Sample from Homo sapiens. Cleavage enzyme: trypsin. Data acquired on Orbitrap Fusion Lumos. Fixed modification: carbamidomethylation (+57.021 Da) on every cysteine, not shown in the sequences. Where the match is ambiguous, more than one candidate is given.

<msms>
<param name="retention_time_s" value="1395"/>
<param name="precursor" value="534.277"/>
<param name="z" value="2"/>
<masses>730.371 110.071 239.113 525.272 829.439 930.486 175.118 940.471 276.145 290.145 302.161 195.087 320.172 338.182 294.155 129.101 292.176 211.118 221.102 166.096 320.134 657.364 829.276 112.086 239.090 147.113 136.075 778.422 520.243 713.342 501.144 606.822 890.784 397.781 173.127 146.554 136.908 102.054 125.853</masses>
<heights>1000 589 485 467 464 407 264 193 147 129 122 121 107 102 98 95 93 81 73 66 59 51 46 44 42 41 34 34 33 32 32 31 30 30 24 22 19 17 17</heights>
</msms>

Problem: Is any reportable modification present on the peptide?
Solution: No, none.

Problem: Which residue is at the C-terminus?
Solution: Arginine, i.e. R.

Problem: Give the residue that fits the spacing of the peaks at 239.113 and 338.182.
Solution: Observed 99.069, residue mass 99.068, matched to valine (V).

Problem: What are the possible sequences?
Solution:
  HTVPITEDR (confidence 0.99)

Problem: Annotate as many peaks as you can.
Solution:
| m/z | ion |
|---|---|
| 102.054 | imm(E) |
| 110.071 | imm(H) |
| 112.086 | imm(R-NH3) |
| 175.118 | y1 |
| 211.118 | a2 |
| 221.102 | b2-H2O |
| 239.113 | b2 |
| 290.145 | y2 |
| 320.172 | b3-H2O |
| 338.182 | b3 |
| 525.272 | precursor-H2O++ |
| 713.342 | y6-NH3 |
| 730.371 | y6 |
| 829.439 | y7 |
| 930.486 | y8 |

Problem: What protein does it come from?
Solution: Lysosomal acid phosphatase (ACP2, P11117), residues 142 to 150.